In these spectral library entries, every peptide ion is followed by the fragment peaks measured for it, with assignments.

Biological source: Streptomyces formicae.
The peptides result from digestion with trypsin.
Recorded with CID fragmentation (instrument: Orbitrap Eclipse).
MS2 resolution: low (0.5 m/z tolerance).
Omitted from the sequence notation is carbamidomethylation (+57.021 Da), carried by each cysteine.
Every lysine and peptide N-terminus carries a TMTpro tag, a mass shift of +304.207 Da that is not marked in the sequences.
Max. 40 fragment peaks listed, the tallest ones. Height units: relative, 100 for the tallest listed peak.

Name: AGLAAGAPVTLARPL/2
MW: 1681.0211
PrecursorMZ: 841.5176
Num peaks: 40
376.21 16 b1
433.26 18 b2
546.33 33 b3
570.20 33
570.73 90
617.42 34 b4
688.40 37 b5
727.43 100 b6-H2O or b13++
745.41 23 b6
748.34 27
784.89 29
788.85 17
800.82 14
806.34 73
806.82 94
815.08 30
815.66 17
816.46 66 b7
819.44 24
823.37 26
824.01 13
832.39 17 precursor-H2O++
854.89 38
855.39 47
866.55 51 y8
879.42 24
994.59 46 y10
1012.57 13 b9
1065.59 47 y11
1136.64 53 y12
1306.76 59 y14
1452.82 15
1520.87 23
1521.80 36
1522.83 26
1523.84 29
1524.79 46
1526.85 58
1527.87 65
1654.72 16
Match confidence: 99%

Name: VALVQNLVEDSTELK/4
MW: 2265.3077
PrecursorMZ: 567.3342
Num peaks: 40
282.70 17 y2++
344.25 14
408.26 8
410.73 9
446.30 10
450.29 8
451.31 100 y1
452.20 19 y1 isotope
465.27 28
493.81 20
506.72 31
507.23 7
513.36 11
519.42 13
521.28 7
521.88 61 b7++
522.42 19
549.25 27
550.21 8
554.28 7 y7-H2O++
558.27 10
558.77 20
588.44 15 b3
603.83 7 y8-H2O++
606.19 51
612.84 31 y8++
613.31 10
687.46 12 b4
693.43 7
707.37 12
726.31 8 y10++
736.87 7 b11++
774.33 10
778.41 7 b12-H2O++
790.39 6 y11++
820.50 9
842.93 31 b13-H2O++
843.56 28
852.48 8
891.49 8
Match confidence: 99%

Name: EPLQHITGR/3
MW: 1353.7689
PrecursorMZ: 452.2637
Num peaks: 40
266.20 15
292.16 50 y5++
292.66 10
322.72 10
323.17 8
333.18 48 y3
339.19 9
347.21 14 y6-H2O++
347.68 26
356.29 8 y6++
394.71 6
425.84 8
433.16 8
434.24 85 b1
435.22 17 b1 isotope
437.52 7
440.46 9
441.29 8
442.95 9
443.73 8
446.34 100
447.05 24
461.28 29 y8++
461.77 17
511.81 27 b6++
512.29 7
531.30 30 b2
583.32 80 y5
584.31 18 y5 isotope
597.66 8
598.28 6
599.29 6
600.08 6
600.88 12
644.40 51 b3
645.39 6 b3 isotope
711.42 22 y6
712.39 6 y6 isotope
772.45 59 b4
773.43 11 b4 isotope
Match confidence: 99%